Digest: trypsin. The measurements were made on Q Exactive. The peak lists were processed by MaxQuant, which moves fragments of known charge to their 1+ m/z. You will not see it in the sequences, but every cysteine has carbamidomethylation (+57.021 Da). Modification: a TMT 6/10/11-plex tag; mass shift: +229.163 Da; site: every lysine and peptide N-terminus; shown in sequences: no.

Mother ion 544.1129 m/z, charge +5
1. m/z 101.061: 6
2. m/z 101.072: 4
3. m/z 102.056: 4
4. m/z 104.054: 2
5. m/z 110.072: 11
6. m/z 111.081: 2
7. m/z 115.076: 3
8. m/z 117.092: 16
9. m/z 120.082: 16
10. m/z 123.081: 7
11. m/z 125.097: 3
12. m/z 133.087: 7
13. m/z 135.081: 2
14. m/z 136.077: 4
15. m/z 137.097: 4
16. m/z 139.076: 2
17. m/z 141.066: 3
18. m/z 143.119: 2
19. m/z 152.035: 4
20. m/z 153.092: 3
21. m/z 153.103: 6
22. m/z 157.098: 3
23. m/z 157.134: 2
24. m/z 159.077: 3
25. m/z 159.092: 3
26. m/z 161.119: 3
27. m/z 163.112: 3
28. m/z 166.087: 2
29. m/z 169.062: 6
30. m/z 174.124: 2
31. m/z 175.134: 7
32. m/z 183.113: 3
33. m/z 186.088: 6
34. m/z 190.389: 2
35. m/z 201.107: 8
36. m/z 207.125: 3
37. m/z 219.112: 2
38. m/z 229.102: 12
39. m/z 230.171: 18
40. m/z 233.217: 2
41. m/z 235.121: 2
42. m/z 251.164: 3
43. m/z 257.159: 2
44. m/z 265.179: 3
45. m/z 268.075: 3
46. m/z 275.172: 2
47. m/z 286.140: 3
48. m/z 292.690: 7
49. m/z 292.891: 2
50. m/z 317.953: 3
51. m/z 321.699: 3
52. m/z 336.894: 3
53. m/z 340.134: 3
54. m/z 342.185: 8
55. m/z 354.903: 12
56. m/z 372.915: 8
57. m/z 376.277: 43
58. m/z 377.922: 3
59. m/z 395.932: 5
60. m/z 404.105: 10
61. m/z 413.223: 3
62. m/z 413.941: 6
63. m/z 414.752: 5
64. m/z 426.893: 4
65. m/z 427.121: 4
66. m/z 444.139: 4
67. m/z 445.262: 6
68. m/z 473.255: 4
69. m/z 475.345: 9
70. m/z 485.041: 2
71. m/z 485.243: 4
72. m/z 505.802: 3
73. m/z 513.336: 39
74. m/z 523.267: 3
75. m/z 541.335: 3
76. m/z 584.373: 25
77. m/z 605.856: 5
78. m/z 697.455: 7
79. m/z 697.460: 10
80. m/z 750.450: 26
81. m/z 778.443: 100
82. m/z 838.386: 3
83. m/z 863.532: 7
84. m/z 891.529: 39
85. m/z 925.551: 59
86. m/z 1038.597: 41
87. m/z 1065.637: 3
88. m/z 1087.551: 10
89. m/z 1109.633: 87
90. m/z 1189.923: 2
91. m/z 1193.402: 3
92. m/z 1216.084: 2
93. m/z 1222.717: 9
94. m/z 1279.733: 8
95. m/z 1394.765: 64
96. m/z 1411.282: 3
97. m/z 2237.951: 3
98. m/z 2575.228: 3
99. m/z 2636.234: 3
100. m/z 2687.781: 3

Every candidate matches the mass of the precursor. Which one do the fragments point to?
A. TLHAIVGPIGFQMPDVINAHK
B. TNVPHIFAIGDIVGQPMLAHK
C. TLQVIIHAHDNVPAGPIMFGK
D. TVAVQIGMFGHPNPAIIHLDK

The answer is B, TNVPHIFAIGDIVGQPMLAHK. Matches (b and y ions) = 4 for A, 15 for B, 1 for C and 1 for D.

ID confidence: 99%
Fragment matches:
- 376.277: y1
- 513.336: y2
- 584.373: y3
- 292.690: y3^2
- 697.455: y4
- 414.752: y5^2
- 925.551: y6
- 445.262: b2
- 778.443: b5
- 891.529: b6
- 1038.597: b7
- 1109.633: b8
- 1222.717: b9
- 1279.733: b10
- 1394.765: b11
- 750.450: a5
- 863.532: a6
- 157.098: VG internal
- 186.088: GQ internal
- 201.107: PM-28 internal
- 207.125: PH-28 internal
- 219.112: FA internal
- 229.102: PM internal
- 235.121: PH internal
- 286.140: IGD internal
- 342.185: PML internal
- 413.223: PMLA internal
- 101.072: imm(Q)
- 104.054: imm(M)
- 110.072: imm(H)
- 120.082: imm(F)
- 230.171: cleaved tag